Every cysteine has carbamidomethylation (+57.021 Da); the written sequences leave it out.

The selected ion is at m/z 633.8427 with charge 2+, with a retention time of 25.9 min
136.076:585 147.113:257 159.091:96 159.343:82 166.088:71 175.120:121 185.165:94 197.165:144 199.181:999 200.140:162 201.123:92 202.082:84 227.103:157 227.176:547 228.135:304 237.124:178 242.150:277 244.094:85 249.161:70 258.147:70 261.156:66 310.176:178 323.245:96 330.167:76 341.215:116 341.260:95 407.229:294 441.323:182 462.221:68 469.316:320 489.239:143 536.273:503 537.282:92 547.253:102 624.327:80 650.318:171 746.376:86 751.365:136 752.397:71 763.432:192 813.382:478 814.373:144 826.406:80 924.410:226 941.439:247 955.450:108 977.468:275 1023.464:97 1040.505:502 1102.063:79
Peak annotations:
- 147.11: y1
- 310.18: y2
- 536.27: y4
- 650.32: y5
- 813.38: y6
- 941.44: y7
- 1040.51: y8
- 227.18: b2
- 924.41: y7-NH3
- 462.22: y7-H2O++
- 199.18: a2
- 200.14: int VQ-CO
- 227.10: int PE
- 228.14: int VQ
- 136.08: Imm-Y
Candidate sequences:
1) LIVQYNPEYK, 0.99
Mods: none; Chemical formula: C60H91N13O17; Monoisotopic mass: 1265.6656 Da; Share of listed intensity explained: 55%; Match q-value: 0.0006; Neutral mass: 1265.671 Da; Specificity: one end was not made by the enzyme

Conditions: Sample conditions: organism: Plasmodium falciparum; strain: NF54; extract: streptavidin pull-down of biotinylated proteins; method: nanoLC-MS/MS Orbitrap Exploris 480 DDA positive mode. Protease used: trypsin. These are HCD spectra.